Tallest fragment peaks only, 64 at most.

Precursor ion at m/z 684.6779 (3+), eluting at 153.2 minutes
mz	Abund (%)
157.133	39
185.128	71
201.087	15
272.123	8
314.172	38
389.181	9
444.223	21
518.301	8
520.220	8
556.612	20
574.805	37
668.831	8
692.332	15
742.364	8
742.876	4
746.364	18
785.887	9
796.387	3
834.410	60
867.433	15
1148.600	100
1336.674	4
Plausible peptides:
1. LAEAPSFGMPALAYDKQSR | secure
PTMs: none | Molecular formula: C91H142N24O28S | Theoretical neutral mass: 2051.0146 Da | Precursor error: -1.3 ppm | From protein: Uncharacterized protein PP_0002 (PP_0002, P0A149) | Protein's organism: Pseudomonas putida | Observed mass: 2051.012 Da | Stretches of unproven order: L1-A2, G8-M9, P10-L12, Y14-D15, K16-R19
Ions assigned: {"157.133": "a_2", "185.128": "b_2", "201.087": "internal AE", "272.123": "internal AEA", "314.172": "b_3", "389.181": "internal PSFG", "518.301": "y_4", "520.220": "internal PSFGM", "574.805": "y_10^2", "668.831": "y_12^2", "742.364": "y_13^2", "785.887": "y_14^2", "796.387": "y_6", "834.410": "y_15^2", "867.433": "y_7", "1148.600": "y_10", "1336.674": "y_12"}

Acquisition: Sample from Pseudomonas putida KT2440. Recorded for this sample: strain: PaW85 (KT2440 isogenic); material: whole cells; genotype: wild type; medium: M9 glucose + casamino acids; time: mid-log phase. The protein sample was treated with trypsin for digestion. Mass spectrometer used: LTQ Orbitrap XL.